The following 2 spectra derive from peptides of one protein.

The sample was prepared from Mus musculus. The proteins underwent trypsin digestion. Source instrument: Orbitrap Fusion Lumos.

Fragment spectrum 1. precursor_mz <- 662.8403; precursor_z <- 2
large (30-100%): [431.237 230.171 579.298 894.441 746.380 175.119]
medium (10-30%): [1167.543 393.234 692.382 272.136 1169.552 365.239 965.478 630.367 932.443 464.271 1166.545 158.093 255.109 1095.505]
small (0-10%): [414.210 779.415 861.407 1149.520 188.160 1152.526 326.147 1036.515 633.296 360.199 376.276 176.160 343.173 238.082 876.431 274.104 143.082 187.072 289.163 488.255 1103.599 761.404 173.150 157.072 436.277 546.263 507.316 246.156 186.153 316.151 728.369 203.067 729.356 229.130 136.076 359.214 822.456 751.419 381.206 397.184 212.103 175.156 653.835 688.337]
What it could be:
* [+229.1629]-YADLSDAANR	0.99
Peak annotations:
y4	431.237
intact tag	230.171
b3	579.298
b6	894.441
y7	746.380
y1	175.119
b1	393.234
b4	692.382
y2-NH3	272.136
a1	365.239
b7	965.478
y9	932.443
b2	464.271
y1-NH3	158.093
y4-NH3	414.210
b5	779.415
y8	861.407
b8	1036.515
y6	633.296
y3	360.199
y3-NH3	343.173
b6-H2O	876.431
int(SDA)	274.104
int(AA)	143.082
int(AD)	187.072
y2	289.163
b5-H2O	761.404
a2	436.277
y5	546.263
int(DLS)	316.151
y7-H2O	728.369
int(SD)	203.067
y7-NH3	729.356
immonium Y	136.076
a5	751.419
parent-H2O 2+	653.835

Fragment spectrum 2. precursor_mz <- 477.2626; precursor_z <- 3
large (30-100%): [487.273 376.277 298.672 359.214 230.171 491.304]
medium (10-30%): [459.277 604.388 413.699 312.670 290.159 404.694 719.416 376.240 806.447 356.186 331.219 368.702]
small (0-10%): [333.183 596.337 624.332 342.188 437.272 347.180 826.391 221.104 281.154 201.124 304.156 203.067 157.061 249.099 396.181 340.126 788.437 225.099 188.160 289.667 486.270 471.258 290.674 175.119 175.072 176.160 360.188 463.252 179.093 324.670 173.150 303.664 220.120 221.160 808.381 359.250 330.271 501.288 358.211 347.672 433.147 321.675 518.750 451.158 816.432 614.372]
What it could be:
* [+229.1629]-EQHSDLDK[+229.1629]	0.99
Peak annotations:
b2	487.273
y1	376.277
b1	359.214
intact tag	230.171
y2	491.304
a2	459.277
y3	604.388
b5 2+	413.699
b3 2+	312.670
b5-H2O 2+	404.694
y4	719.416
y5	806.447
b4 2+	356.186
a1	331.219
a3	596.337
b3	624.332
b4-H2O 2+	347.180
b5	826.391
b3-NH3 2+	304.156
int(SD)	203.067
int(HSD)	340.126
y5-H2O	788.437
int(HS)	225.099
parent-H2O 3+	471.258
int(SD-CO)	175.072
y6-H2O 2+	463.252
b3-H2O 2+	303.664
b5-H2O	808.381
y1-NH3	359.250
b4-NH3 2+	347.672
b7-H2O 2+	518.750

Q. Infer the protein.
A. Peripherin (Prph, P15331).

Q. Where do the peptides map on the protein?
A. YADLSDAANR (295-304), EQHSDLDK (462-469).

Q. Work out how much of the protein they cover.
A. Covered: 18 of 475 residues = 4%.